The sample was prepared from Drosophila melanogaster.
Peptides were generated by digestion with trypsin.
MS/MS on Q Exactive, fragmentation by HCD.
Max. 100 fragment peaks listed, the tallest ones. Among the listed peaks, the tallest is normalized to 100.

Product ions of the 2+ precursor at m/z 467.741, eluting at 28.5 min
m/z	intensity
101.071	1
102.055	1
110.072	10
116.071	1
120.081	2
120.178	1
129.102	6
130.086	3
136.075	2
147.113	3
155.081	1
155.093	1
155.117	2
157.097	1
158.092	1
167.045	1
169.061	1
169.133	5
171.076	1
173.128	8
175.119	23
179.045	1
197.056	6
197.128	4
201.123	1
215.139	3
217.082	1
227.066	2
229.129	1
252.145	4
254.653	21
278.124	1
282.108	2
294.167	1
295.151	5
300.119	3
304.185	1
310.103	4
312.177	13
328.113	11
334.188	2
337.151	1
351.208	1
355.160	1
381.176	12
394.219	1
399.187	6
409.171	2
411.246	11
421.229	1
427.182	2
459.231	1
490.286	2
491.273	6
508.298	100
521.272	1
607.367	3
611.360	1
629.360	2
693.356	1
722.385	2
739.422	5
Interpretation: [-17.0265]-QDTVPVHR, 99%
Molecular formula: C40H63N13O13; Theoretical neutral mass: 933.4668 Da; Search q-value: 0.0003; Protein match: LD36945p (Dmel\CG16812, Q9VK18); Protein's organism: Drosophila melanogaster; Residues whose order the peaks leave open: Q1-D2
What each peak is: y4 at 508.298, y1 at 175.119, y4(2+) at 254.653, y2 at 312.177, y3 at 411.246, b3 at 328.113, imm H at 110.072, internal-TV-CO at 173.128, a4 at 399.187, y4-NH3 at 491.273, y2-NH3 at 295.151, internal-VP-CO at 169.133, internal-VP at 197.128, b3-H2O at 310.103, a3 at 300.119, y5 at 607.367, internal-PVH at 334.188, b2 at 227.066, y4-H2O at 490.286, b4-H2O at 409.171, b4 at 427.182, y3-NH3 at 394.219, internal-TV at 201.123, y1-NH3 at 158.092, p-NH3(2+) at 459.231, y2-H2O at 294.167, imm Q at 101.071, internal-DT at 217.082, y5(2+) at 304.185